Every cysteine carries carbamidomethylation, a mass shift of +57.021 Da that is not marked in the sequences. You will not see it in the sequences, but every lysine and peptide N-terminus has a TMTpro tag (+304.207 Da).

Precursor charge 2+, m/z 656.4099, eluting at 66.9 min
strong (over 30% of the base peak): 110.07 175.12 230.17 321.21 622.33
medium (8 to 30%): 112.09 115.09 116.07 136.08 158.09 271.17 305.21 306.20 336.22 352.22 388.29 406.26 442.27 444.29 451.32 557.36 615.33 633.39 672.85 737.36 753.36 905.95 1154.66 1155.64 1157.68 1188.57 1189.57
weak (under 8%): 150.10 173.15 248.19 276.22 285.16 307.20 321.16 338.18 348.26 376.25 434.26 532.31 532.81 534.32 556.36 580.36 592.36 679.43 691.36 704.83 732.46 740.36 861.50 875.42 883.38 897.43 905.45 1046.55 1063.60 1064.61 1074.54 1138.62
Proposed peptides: {"TAGVVEK": "85%"}
Modified residues: only the fixed ones
Calculated mass: 1310.8055 Da
Precursor mass error: -0.2 ppm
Bond coverage: 5 of 6
From protein: Surfeit locus protein 6 (SURF6, O75683)
Protein positions: 311-317
Taxon: Homo sapiens
Observed mass: 1310.805 Da
Order not shown by the fragments: A2-G3
Explained peaks: 451.32: y1+; 580.36: y2+; 679.43: y3+; 406.26: b1+; 534.32: b3+; 633.39: b4+; 732.46: b5+; 861.50: b6+; 305.21: tag ion

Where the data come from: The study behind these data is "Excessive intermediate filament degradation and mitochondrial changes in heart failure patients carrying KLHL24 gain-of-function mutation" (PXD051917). Origin (species): Homo sapiens. For digestion, trypsin was used. Spectra were recorded on Orbitrap Exploris 480 using HCD fragmentation.